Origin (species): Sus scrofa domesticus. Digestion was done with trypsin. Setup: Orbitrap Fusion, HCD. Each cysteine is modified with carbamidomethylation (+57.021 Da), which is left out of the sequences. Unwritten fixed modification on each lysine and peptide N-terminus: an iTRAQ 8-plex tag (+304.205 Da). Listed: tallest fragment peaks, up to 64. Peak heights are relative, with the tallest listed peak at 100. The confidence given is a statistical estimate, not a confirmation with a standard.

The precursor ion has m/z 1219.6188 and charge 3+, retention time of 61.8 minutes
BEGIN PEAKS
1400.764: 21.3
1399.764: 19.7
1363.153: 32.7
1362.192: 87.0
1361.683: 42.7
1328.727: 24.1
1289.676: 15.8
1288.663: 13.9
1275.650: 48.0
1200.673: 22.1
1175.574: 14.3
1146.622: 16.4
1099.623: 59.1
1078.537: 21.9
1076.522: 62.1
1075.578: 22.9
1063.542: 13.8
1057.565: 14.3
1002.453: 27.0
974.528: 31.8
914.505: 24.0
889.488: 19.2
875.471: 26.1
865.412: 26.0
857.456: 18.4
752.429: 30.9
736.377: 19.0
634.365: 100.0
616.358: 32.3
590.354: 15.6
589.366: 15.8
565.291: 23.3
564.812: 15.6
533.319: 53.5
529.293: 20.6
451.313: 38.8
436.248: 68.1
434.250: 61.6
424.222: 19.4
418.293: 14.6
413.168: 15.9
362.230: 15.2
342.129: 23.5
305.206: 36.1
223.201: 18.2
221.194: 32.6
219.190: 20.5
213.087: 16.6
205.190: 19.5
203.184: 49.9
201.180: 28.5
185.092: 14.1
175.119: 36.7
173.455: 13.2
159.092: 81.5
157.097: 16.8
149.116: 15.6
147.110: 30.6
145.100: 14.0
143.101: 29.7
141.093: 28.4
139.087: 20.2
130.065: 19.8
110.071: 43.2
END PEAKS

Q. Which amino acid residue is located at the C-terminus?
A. Arginine, symbol R.

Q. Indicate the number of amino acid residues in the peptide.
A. Residues: 32.

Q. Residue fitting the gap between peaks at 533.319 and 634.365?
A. They sit 101.046 apart, and that matches threonine (T) (residue mass 101.048).

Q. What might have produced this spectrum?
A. EVTPGSVTAEWAPSPDEAEAGATPLHYTVLTR
How sure: very strong
Other contenders: none

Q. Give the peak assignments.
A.
| m/z | ion |
|---|---|
| 175.119 | y1 |
| 589.366 | y5 |
| 752.429 | y6 |
| 889.488 | y7 |
| 1099.623 | y9 |
| 1200.673 | y10 |
| 1328.727 | y12 |
| 1399.764 | y13 |
| 434.250 | b1 |
| 533.319 | b2 |
| 634.365 | b3 |
| 875.471 | b6 |
| 974.528 | b7 |
| 1075.578 | b8 |
| 1146.622 | b9 |
| 1275.650 | b10 |
| 436.248 | y7-18^2 |
| 616.358 | b3-18 |
| 857.456 | b6-18 |
| 1057.565 | b8-18 |
| 157.097 | internal PS-28 |
| 185.092 | internal PS |
| 213.087 | internal PD |
| 342.129 | internal PDE |
| 110.071 | immonium H |
| 159.092 | immonium W |
| 1400.764 | y13 M+1 |

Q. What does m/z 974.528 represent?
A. The peak at m/z 974.528 is b7: the first 7 residues (EVTPGSV), charge 1+.

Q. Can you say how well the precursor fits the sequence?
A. Using the theoretical m/z of 1219.6177, one obtains an error of +0.9 ppm.

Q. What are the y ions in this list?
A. y1, y5, y6, y7, y9, y10, y12 and y13.